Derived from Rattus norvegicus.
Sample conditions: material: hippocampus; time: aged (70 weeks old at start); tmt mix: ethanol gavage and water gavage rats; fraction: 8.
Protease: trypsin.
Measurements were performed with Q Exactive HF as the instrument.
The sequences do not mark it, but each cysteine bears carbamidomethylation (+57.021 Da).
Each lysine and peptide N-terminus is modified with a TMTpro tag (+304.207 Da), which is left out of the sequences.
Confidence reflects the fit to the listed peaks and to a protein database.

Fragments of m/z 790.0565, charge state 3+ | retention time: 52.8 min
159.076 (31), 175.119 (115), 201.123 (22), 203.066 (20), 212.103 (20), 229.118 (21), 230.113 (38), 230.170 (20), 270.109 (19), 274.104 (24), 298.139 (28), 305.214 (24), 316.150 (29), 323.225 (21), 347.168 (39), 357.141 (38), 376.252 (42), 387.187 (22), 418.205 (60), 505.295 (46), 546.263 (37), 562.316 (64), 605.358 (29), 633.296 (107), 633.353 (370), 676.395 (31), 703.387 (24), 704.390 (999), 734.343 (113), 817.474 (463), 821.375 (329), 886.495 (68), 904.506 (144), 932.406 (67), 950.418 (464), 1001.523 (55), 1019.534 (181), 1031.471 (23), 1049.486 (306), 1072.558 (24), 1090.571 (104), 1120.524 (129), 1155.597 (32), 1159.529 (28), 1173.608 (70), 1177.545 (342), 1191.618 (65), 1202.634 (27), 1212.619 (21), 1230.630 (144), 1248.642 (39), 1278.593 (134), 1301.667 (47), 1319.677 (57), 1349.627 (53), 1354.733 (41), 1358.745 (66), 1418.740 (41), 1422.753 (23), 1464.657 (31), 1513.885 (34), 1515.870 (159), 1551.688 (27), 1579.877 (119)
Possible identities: {"AEGAALSN(deam)ATGAVESTSQAGDR": "99%"}
PTMs: deamidation on N8
Monoisotopic mass: 2367.1475 Da
Precursor mass error: +0.1 ppm
Source protein: Protein kinase C and casein kinase substrate in neurons protein 1 (Pacsin1, Q9Z0W5)
Location: 320-341
Identified fragments:
159.076 31 TG internal
175.119 115 y1
201.123 22 LS internal
203.066 20 SN(deam) internal
212.103 20 ATG-H2O internal
229.118 21 VE internal
230.113 38 ATG internal
230.170 20 unknown
270.109 19 unknown
274.104 24 SN(deam)A internal
298.139 28 LSN(deam)-H2O internal
305.214 24 cleaved tag
316.150 29 LSN(deam) internal
323.225 21 unknown
347.168 39 y3
357.141 38 unknown
376.252 42 b1
387.187 22 ALSN(deam) internal
418.205 60 y4
505.295 46 b2
546.263 37 y5
562.316 64 b3
605.358 29 a4
633.296 107 y6
633.353 370 b4
676.395 31 a5
703.387 24 unknown
704.390 999 b5
734.343 113 y7
817.474 463 b6
821.375 329 y8
886.495 68 b7-H2O
904.506 144 b7
932.406 67 y9-H2O
950.418 464 y9
1001.523 55 b8-H2O
1019.534 181 b8
1031.471 23 y10-H2O
1049.486 306 y10
1072.558 24 b9-H2O
1090.571 104 b9
1120.524 129 y11
1155.597 32 unknown
1159.529 28 y12-H2O
1173.608 70 b10-H2O
1177.545 342 y12
1191.618 65 b10
1202.634 27 unknown
1212.619 21 unknown
1230.630 144 b11-H2O
1248.642 39 b11
1278.593 134 y13
1301.667 47 b12-H2O
1319.677 57 b12
1349.627 53 y14
1354.733 41 unknown
1358.745 66 unknown
1418.740 41 b13
1422.753 23 unknown
1464.657 31 y15
1513.885 34 unknown
1515.870 159 unknown
1551.688 27 y16
1579.877 119 unknown